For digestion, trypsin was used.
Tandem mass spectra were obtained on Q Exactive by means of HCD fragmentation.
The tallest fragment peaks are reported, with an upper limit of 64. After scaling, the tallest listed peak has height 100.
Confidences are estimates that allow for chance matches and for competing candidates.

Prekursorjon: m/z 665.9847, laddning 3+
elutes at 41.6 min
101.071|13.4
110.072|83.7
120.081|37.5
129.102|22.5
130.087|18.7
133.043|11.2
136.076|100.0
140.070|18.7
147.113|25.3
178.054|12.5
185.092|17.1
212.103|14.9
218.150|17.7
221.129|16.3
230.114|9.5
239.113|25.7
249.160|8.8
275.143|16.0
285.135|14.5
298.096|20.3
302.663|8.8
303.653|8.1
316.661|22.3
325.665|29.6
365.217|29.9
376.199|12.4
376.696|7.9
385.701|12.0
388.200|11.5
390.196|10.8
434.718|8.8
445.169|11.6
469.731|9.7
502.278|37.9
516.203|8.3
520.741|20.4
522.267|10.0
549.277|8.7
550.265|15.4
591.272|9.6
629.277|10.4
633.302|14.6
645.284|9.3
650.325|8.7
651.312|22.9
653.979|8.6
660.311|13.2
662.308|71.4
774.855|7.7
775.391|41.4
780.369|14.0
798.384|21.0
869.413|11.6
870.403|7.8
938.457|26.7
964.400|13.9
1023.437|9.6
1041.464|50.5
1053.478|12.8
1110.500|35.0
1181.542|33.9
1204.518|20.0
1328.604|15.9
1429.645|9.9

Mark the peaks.
147.113: y(1); 218.150: y(2); 365.217: y(3); 502.278: y(4); 662.308: y(5); 775.391: y(6); 388.200: y(6)(2+); 938.457: y(7); 469.731: y(7)(2+); 1053.478: y(8); 1110.500: y(9); 1181.542: y(10); 591.272: y(10)(2+); 1328.604: y(11); 1429.645: y(12); 230.114: b(2); 129.102: y(1)-H2O; 130.087: y(1)-NH3; 645.284: y(5)-NH3; 774.855: y(13)-H2O(2+); 212.103: b(2)-H2O; 549.277: b(5)-H2O; 550.265: b(5)-NH3; 275.143: b(5)-H2O(2+); 650.325: b(6)-H2O; 651.312: b(6)-NH3; 325.665: b(6)-H2O(2+); 798.384: b(7)-NH3; 869.413: b(8)-NH3; 434.718: b(8)-H2O(2+); 1041.464: b(10)-NH3; 520.741: b(10)-H2O(2+); 1204.518: b(11)-NH3; 101.071: a(1); 660.311: precursor-NH3(3+); 239.113: internal TH; 285.135: internal HF; 298.096: internal C[+57.0215]H; 516.203: internal C[+57.0215]HFA; 110.072: imm(H); 120.081: imm(F); 133.043: imm(C(cam)); 136.076: imm(Y)

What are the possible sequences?
QTVTHTFAGDYLC[+57.0215]HFAK 0.99

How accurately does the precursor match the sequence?
The error is +0.7 ppm, given a calculated m/z of 665.9842.

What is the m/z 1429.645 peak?
The identity of the m/z 1429.645 peak is y(12): the last 12 residues (TFAGDYLCHFAK), charge 1+.

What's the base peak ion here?
The peak at m/z 136.076 belongs to imm(Y), i.e. the immonium ion of tyrosine.